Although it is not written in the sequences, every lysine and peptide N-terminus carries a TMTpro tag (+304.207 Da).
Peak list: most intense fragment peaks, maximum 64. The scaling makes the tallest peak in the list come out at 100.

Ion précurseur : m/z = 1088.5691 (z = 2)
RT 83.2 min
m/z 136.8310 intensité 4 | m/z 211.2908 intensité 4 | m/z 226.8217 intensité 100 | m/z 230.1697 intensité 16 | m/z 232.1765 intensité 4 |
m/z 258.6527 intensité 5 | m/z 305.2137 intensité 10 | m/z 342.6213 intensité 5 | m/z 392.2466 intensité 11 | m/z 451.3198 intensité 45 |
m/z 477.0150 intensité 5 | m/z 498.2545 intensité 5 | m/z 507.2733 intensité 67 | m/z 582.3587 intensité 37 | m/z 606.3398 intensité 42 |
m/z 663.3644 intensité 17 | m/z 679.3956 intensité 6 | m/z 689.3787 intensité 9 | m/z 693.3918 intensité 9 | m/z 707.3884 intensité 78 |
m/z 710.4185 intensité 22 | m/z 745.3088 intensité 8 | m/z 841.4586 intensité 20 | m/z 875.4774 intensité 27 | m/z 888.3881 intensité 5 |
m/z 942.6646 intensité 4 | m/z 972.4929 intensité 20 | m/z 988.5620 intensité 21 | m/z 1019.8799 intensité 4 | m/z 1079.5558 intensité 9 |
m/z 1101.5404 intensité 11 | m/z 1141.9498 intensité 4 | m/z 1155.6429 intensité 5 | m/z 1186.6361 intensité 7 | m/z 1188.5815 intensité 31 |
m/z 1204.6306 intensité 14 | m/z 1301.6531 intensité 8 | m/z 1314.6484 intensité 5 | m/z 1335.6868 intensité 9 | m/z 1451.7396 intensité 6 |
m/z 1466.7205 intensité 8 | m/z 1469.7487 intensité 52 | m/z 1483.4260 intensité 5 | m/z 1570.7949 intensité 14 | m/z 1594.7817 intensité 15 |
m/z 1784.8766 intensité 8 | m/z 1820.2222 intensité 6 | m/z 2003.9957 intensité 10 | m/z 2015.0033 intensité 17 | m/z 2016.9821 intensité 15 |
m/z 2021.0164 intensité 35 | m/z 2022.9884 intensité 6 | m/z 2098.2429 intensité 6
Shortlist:
1. SDVTPALSEMMQMK | 0.99
Theoretical neutral mass: 2175.1235 Da
Backbone bonds with an ion: 12 of 13
Stretches of unproven order: P5-A6
Identified fragments: 305.2137 is cleaved tag, 392.2466 is b1+, 451.3198 is y1+, 498.2545 is PALSE internal, 507.2733 is b2+, 582.3587 is y2+, 606.3398 is b3+, 679.3956 is a4+, 689.3787 is b4-H2O+, 693.3918 is y3-NH3+, 707.3884 is b4+, 710.4185 is y3+, 841.4586 is y4+, 875.4774 is b6+, 972.4929 is y5+, 988.5620 is b7+, 1079.5558 is prec-H2O++, 1101.5404 is y6+, 1186.6361 is b9-H2O+, 1188.5815 is y7+, 1204.6306 is b9+, 1301.6531 is y8+, 1335.6868 is b10+, 1451.7396 is y10-H2O+, 1466.7205 is b11+, 1469.7487 is y10+, 1570.7949 is y11+, 1594.7817 is b12+, 1784.8766 is y13+

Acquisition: Protease: trypsin. The peptides were measured on Orbitrap Fusion Lumos.